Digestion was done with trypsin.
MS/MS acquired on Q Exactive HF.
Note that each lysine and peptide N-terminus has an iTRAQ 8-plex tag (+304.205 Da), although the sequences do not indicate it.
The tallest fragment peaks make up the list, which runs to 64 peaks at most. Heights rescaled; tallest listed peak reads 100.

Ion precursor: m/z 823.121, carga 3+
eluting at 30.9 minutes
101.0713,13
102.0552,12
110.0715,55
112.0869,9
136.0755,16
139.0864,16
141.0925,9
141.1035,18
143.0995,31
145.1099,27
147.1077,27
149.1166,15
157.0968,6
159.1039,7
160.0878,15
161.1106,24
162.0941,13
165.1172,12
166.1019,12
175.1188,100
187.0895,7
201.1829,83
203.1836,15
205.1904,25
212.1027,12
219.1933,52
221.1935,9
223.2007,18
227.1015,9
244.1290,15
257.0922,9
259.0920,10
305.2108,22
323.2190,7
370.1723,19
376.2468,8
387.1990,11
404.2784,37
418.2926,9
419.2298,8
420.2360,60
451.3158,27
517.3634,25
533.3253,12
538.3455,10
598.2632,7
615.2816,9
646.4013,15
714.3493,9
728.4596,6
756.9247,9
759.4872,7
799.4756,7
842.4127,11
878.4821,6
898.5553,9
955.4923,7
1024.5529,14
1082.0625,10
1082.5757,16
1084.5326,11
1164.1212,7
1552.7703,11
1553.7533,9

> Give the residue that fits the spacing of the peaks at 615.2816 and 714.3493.
Taking the difference yields 99.0677, in agreement with valine (V), residue mass 99.0684.

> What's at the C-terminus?
Arginine, i.e. R.

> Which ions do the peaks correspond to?
175.1188: y1, 420.2360: b1, 305.2108: intact tag, 370.1723: y3-NH3, 646.4013: b3, 1024.5529: y17^2+, 101.0713: imm. Q, 102.0552: imm. E, 533.3253: b2, 387.1990: y3, 842.4127: y7, 1552.7703: y13, 1084.5326: y9, 112.0869: imm. R-NH3, 714.3493: y6, 898.5553: b5-NH3, 756.9247: b10^2+, 615.2816: y5, 759.4872: b4, 598.2632: y5-NH3, 955.4923: y8

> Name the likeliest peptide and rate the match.
DILLRPELEEIQVNNPDR - 0.99

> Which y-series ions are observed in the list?
y1, y3, y5, y6, y7, y8, y9, y13 and y17.